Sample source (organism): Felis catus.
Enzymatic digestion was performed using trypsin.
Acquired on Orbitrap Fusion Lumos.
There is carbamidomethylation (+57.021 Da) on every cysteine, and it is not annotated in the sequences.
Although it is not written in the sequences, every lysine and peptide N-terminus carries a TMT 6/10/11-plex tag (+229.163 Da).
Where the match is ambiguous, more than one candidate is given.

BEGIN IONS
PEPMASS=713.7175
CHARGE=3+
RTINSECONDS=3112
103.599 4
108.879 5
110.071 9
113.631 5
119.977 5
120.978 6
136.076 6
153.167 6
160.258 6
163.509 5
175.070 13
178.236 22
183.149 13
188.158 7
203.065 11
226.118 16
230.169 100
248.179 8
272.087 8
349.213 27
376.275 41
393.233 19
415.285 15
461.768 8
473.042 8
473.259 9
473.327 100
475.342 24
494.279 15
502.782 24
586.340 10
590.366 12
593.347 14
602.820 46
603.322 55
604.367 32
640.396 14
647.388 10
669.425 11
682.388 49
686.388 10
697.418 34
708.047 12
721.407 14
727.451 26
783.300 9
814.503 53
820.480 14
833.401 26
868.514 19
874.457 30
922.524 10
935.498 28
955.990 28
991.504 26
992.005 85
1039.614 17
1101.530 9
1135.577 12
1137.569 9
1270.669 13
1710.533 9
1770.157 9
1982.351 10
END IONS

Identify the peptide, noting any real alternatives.
1. YTVQVDAEEREDVK (0.99)

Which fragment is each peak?
y1 = 376.275; y2 = 475.342; y3 = 590.366; y6^2 = 502.782; y8^2 = 602.820; b1 = 393.233; b2 = 494.279; b3 = 593.347; b4 = 721.407; b5 = 820.480; b6 = 935.498; b8 = 1135.577; precursor-NH3^3 = 708.047; immonium Y = 136.076; whole tag = 230.169; y8^2 M+1 = 603.322

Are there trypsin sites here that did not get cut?
Missed cleavage count: 1; located after R10.

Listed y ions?
y1, y2, y3, y6 and y8.

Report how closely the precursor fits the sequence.
Theoretical m/z = 713.7160, thus error = +2.1 ppm.